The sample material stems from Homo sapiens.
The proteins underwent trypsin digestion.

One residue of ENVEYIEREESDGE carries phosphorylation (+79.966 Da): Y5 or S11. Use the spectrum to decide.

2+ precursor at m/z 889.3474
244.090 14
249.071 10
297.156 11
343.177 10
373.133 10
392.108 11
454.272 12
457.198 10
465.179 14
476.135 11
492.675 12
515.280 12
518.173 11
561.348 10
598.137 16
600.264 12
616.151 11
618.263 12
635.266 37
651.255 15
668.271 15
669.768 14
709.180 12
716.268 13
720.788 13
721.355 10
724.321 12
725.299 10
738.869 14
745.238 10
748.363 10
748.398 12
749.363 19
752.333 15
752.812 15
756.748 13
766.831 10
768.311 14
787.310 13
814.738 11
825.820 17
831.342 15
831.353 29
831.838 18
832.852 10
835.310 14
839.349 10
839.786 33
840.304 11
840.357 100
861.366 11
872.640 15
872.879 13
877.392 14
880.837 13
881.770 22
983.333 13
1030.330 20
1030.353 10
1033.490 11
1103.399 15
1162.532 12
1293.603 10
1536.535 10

The modification resides on S11; written in full, ENVEYIEREES(ph)DGE. S11 accounts for b5 at 635.266, b7 at 877.392 and y8 at 1030.330, which Y5 cannot do.

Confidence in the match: very strong, 98%
Labelled peaks: 244.09 -> b2, 518.17 -> y5-H3PO4, 598.14 -> y5-H2O, 616.15 -> y5, 635.27 -> b5, 720.79 -> b11-H2O(2+), 748.36 -> b6, 766.83 -> b13-H3PO4(2+), 787.31 -> b12(2+), 840.36 -> prec-H3PO4(2+), 877.39 -> b7, 880.84 -> prec-NH3(2+), 1030.33 -> y8, 1033.49 -> b8, 1162.53 -> b9